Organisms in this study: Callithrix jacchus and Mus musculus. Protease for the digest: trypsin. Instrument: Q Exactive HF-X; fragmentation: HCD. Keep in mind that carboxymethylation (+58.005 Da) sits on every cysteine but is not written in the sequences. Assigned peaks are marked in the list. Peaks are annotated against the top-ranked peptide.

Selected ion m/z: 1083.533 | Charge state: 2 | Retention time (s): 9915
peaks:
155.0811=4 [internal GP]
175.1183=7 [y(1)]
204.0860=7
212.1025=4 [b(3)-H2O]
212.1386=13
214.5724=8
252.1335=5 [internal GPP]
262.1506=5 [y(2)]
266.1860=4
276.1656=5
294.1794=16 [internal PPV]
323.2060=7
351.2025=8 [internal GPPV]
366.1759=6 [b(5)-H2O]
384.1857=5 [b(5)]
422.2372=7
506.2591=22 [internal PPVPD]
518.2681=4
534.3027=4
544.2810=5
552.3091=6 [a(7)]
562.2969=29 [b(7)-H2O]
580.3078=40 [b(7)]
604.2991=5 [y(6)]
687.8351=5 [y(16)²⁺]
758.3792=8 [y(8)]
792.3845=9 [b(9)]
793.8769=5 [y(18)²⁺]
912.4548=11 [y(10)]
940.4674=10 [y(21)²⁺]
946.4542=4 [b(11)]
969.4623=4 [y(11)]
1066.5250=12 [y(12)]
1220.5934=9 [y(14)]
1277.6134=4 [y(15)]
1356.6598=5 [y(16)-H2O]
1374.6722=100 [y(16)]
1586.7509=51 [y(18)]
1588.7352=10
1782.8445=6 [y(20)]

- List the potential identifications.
  GTAGPPVPDPGPGPGPGPGPGSTSR (confidence 99%)

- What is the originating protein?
  Bassoon presynaptic cytomatrix protein (BSN, F6T4B8, Callithrix jacchus), residues 56 to 80.